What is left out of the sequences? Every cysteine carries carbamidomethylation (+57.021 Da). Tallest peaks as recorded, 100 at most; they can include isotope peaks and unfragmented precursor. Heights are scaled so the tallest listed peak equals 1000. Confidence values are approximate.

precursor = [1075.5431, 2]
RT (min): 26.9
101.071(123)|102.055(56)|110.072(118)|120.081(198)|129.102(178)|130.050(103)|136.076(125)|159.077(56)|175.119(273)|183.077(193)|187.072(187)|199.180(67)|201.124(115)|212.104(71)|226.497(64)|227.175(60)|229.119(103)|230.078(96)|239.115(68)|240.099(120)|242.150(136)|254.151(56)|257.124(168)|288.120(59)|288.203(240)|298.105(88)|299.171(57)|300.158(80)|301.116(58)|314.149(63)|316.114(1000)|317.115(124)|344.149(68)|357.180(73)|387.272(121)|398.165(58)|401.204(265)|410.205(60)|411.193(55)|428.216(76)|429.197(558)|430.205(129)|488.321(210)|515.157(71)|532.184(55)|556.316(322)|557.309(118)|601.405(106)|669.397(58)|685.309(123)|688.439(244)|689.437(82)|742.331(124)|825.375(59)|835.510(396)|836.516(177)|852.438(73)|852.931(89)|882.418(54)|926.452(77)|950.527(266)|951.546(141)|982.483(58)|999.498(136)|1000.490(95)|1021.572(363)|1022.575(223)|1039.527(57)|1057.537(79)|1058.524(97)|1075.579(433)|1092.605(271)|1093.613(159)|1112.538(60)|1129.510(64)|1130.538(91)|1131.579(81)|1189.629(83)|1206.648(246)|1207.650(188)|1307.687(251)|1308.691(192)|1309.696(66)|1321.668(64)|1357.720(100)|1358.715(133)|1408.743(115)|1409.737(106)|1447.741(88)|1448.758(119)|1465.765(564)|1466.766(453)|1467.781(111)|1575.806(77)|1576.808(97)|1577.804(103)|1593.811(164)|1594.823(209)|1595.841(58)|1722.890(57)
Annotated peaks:
* 101.071 = Imm-Q
* 102.055 = a_1
* 120.081 = Imm-F
* 130.050 = b_1
* 159.077 = int GT
* 175.119 = y_1
* 183.077 = b_2-H2O
* 187.072 = int AD
* 201.124 = int SL
* 229.119 = int DL
* 242.150 = int LQ
* 257.124 = int QQ
* 288.120 = a_3
* 288.203 = y_2
* 298.105 = b_3-H2O
* 300.158 = int ADL
* 316.114 = b_3
* 317.115 = b_3 isotope
* 357.180 = int DLQ
* 387.272 = y_3
* 401.204 = a_4
* 411.193 = b_4-H2O
* 428.216 = int ADLQ
* 429.197 = b_4
* 430.205 = b_4 isotope
* 488.321 = y_4
* 601.405 = y_5
* 685.309 = b_6
* 688.439 = y_6
* 689.437 = y_6 isotope
* 742.331 = b_7
* 825.375 = b_8-H2O
* 835.510 = y_7
* 836.516 = y_7 isotope
* 852.438 = y_16-H2O^2
* 852.931 = y_16-NH3^2
* 950.527 = y_8
* 1021.572 = y_9
* 1022.575 = y_9 isotope
* 1092.605 = y_10
* 1093.613 = y_10 isotope
* 1129.510 = b_11
* 1189.629 = y_11-NH3
* 1206.648 = y_11
* 1207.650 = y_11 isotope
* 1307.687 = y_12
* 1308.691 = y_12 isotope
* 1309.696 = y_12 2nd isotope
* 1408.743 = y_13
* 1409.737 = y_13 isotope
* 1447.741 = y_14-H2O
* 1448.758 = y_14-NH3
* 1465.765 = y_14
* 1466.766 = y_14 isotope
* 1467.781 = y_14 2nd isotope
* 1575.806 = y_15-H2O
* 1576.808 = y_15-NH3
* 1577.804 = y_15-NH3 isotope
* 1593.811 = y_15
* 1594.823 = y_15 isotope
Sequence: [+42.0106]-SADLQQGTTNAADFSLTVLR
Match confidence: near certain, 99%
Modifications: acetylation on the N-terminus
Elemental formula: C91H148N26O34
Precursor mass error: +3.0 ppm
Intensity explained: 74%
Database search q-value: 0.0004
Protein match: Topoisomerase 1-associated factor 1 (TOF1, P53840)
Residues: 2-21
Taxon: Saccharomyces cerevisiae
Stretches of unproven order: A2-D3

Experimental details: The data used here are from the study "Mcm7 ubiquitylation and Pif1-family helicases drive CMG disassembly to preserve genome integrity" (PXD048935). This sample is of Saccharomyces cerevisiae origin. The study asks which proteins partner with the F-box protein Dia2 of the SCF-Dia2 ubiquitin ligase in budding yeast, and which partners depend on the Dia2 TPR domain. Protein A-tagged Dia2 or Dia2∆TPR was immunoprecipitated from S-phase cell extracts. Controls were TAP tag alone and TAP-tagged Sld5 of the CMG helicase. Sample conditions: strain: W303 background; material: cell extract immunoprecipitate; time: mid S-phase; extract: IgG immunoprecipitation, gel lane cut into 40 slices. Digested with trypsin. Spectra from Orbitrap Exploris 480.